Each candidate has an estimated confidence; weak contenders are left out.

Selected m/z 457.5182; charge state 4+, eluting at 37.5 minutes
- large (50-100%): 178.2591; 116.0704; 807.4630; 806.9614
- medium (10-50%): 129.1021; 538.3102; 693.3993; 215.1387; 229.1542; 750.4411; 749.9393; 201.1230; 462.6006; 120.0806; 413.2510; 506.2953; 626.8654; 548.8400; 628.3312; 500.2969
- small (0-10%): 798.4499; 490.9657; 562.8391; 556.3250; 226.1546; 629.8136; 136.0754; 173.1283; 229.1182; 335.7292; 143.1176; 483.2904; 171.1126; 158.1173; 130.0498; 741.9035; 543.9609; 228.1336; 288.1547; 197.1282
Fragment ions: y1 = 116.0704; b15²⁺ 13C = 807.4630; b15²⁺ = 806.9614; b15³⁺ = 538.3102; b13²⁺ = 693.3993; y2 = 215.1387; b14²⁺ 13C = 750.4411; b14²⁺ = 749.9393; internal DL-CO = 201.1230; b13³⁺ = 462.6006; immonium F = 120.0806; b14³⁺ = 500.2969; b15-NH3²⁺ = 798.4499; internal PK = 226.1546; internal DL = 229.1182; b5 = 483.2904; internal LN = 228.1336; y2-H2O = 197.1282
Candidates, best first:
#1 SGPKIKAKKQGFDLNVP (prob. 0.90)
Modified residues: none
Chemical formula: C83H139N23O23
Cleavages seen: 5 of 16
From protein: Neuroblast differentiation-associated protein AHNAK (AHNAK, Q09666)
Neutral mass: 1826.044 Da
Order not shown by the fragments: S1-I5, K6-D13

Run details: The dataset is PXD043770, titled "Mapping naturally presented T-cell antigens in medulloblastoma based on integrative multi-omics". In terms of species, the sample is from Homo sapiens. Recorded for this sample: material: brain tumor tissue; clinical group: medulloblastoma; extract: HLA class II immunoprecipitation (Tü39 and L243). Which protease was used? None; the peptides were measured undigested. Tandem mass spectra were obtained on Orbitrap Fusion Lumos by means of HCD fragmentation.